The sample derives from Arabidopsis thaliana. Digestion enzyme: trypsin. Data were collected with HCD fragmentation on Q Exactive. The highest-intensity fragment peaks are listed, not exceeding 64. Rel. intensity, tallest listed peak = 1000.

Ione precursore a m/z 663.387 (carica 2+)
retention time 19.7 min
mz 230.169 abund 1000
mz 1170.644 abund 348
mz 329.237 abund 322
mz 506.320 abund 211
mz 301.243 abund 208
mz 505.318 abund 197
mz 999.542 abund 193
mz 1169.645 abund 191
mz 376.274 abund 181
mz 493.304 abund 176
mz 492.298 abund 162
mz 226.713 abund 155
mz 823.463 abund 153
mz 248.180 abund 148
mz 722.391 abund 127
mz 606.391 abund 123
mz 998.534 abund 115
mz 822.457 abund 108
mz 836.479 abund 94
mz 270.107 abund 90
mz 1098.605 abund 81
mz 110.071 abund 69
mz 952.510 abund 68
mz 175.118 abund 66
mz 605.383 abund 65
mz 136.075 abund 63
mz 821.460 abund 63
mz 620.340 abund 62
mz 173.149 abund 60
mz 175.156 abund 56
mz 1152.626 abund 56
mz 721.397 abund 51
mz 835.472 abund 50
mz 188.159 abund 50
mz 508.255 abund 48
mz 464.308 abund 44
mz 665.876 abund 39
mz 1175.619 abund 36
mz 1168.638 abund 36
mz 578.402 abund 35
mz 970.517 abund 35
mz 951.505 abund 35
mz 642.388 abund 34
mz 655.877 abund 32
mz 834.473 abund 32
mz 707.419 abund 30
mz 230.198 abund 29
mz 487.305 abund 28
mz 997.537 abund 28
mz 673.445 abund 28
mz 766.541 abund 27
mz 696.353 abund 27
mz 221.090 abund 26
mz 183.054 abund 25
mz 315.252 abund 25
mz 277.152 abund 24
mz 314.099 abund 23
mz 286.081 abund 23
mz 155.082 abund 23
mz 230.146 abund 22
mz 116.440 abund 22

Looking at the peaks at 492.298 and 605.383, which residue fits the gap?
A difference of 113.085 is observed; it matches leucine or isoleucine (L/I), residue mass 113.084.

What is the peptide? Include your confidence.
[TMT6plex]-VYLTDEK[TMT6plex] (0.99)

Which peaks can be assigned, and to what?
136.075 is immonium Y | 230.169 is intact tag | 301.243 is a1+ | 329.237 is b1+ | 376.274 is y1+ | 464.308 is a2+ | 487.305 is y2-H2O+ | 492.298 is b2+ | 505.318 is y2+ | 605.383 is b3+ | 620.340 is y3+ | 721.397 is y4+ | 821.460 is b5+ | 834.473 is y5+ | 997.537 is y6+

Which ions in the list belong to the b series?
b1, b2, b3 and b5.

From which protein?
Synaptotagmin-1 (SYT1, Q9SKR2), residues 132 to 138; it is shared, with other genes numbering 3.

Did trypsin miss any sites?
There are none.